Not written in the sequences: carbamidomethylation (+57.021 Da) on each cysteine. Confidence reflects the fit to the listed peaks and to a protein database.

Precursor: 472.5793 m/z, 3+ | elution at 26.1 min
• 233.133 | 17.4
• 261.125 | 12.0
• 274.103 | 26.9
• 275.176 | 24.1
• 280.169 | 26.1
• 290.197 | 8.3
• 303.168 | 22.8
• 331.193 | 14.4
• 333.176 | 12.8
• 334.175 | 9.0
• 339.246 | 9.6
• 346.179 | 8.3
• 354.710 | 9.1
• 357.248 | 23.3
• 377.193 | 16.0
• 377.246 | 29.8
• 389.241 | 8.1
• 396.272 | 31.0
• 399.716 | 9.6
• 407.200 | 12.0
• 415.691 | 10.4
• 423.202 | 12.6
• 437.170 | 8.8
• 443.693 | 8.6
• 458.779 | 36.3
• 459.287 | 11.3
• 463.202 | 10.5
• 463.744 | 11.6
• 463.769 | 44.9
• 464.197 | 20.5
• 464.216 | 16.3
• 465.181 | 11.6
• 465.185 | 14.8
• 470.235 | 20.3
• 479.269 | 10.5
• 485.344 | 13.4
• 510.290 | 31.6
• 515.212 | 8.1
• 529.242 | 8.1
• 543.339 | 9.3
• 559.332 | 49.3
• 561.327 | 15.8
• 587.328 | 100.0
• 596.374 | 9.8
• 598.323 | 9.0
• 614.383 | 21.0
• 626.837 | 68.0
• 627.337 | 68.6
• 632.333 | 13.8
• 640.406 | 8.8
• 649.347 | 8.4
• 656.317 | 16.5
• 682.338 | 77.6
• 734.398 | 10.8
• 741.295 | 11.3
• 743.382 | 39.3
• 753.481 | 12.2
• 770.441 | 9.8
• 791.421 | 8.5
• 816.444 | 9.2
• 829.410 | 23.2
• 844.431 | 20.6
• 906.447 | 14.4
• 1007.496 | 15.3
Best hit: YGRPIFGDTYVK
Estimated probability: 0.99
Monoisotopic mass: 1414.7245 Da | Bond coverage: 8 of 11
Explained peaks:
274.103  int. GDT
377.193  b(3)
437.170  int. GDTY
510.290  y(4)
559.332  a(5)
587.328  b(5)
598.323  y(10)(2+)
626.837  y(11)(2+)
627.337  y(11)(2+) iso1
682.338  y(6)
734.398  b(6)
791.421  b(7)
829.410  y(7)
906.447  b(8)
1007.496  b(9)

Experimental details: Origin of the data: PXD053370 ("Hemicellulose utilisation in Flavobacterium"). Sampled organism(s): Flavobacterium sp. F52. The sample: strain: DSM2064 (UW101); material: whole cells; medium: minimal A medium with xyloglucan. Protease used: trypsin. Measured on Orbitrap Fusion.